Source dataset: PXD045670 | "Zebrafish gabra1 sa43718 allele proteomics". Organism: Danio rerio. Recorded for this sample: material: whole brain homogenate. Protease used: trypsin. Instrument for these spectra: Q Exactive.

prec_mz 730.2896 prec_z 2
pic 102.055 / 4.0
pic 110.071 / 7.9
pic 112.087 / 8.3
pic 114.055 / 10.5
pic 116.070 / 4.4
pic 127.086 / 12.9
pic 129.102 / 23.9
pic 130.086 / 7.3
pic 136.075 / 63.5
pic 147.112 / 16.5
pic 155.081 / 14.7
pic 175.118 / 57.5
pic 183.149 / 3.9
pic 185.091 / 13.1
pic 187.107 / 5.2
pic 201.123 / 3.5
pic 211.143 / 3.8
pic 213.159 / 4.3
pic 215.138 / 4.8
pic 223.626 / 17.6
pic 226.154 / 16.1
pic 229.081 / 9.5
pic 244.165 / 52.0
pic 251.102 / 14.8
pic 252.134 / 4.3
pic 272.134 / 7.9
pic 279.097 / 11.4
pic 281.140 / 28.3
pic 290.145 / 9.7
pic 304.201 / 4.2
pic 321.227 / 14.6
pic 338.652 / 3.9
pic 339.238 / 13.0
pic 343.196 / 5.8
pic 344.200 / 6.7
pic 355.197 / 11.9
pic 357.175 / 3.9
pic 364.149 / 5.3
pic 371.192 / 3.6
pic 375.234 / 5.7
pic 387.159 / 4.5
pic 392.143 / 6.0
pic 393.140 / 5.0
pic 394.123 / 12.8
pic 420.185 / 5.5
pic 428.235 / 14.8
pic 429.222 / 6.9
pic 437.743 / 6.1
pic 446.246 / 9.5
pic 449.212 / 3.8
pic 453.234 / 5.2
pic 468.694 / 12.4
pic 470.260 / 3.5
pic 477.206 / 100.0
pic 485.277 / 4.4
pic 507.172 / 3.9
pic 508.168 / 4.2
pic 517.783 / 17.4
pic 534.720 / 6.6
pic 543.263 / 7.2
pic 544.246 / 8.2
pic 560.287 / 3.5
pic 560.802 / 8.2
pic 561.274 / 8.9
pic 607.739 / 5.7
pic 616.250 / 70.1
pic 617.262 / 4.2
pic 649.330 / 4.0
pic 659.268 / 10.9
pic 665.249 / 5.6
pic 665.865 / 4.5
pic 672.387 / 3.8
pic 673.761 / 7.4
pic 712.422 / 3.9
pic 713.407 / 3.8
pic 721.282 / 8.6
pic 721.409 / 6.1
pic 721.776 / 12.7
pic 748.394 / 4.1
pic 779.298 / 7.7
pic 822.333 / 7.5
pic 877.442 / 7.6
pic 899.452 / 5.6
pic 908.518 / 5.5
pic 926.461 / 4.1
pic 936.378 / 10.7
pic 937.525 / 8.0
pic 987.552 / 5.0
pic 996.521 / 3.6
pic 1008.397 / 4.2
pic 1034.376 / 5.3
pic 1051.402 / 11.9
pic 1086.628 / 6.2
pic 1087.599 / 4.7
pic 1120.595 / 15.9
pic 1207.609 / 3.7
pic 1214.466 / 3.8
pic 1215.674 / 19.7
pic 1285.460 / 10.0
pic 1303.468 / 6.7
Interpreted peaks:
- 112.087: R-17 immonium
- 114.055: b1
- 136.075: Y immonium
- 175.118: y1
- 229.081: b2
- 251.102: int(DY-28)
- 272.134: y2-18
- 279.097: int(DY)
- 290.145: y2
- 338.652: y5^2
- 364.149: a3
- 387.159: int(DDR)
- 392.143: b3
- 393.140: int(YDN)
- 394.123: int(DYD)
- 420.185: y6^2
- 428.235: y3-18
- 429.222: y3-17
- 446.246: y3
- 468.694: y7-17^2
- 477.206: y7^2
- 507.172: b4
- 508.168: int(DYDN)
- 534.720: y8^2
- 543.263: y4-18
- 544.246: y4-17
- 561.274: y4
- 607.739: y9-17^2
- 616.250: y9^2
- 659.268: y5-17
- 665.249: y10-17^2
- 673.761: y10^2
- 721.282: precursor-18^2
- 721.776: precursor-17^2
- 822.333: y6-17
- 936.378: y7-17
- 1051.402: y8-17
- 1214.466: y9-17
- 1285.460: b10
Leading candidate: [Acetyl]-ADYDNYDDRDR [confident]
Modified residues: acetylation on the N-terminus
Calculated mass: 1458.5648 Da
Mass error: -0.1 ppm
Explained intensity: 53%
Bonds covered: 10 of 10
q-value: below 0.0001
Protein: Eukaryotic translation initiation factor 4H (eif4h, A0A0R4IG09)
Protein positions: 2-12
Order taken from the database: none
Probable co-eluting peptide: KPLPDHVSIVEPK/2 at m/z 729.92, with y1 147.112, b2 226.154, y2 244.165, b3 339.238, y6 672.387, y8 908.518, b10 1086.628, y10 1120.595, b11 1215.674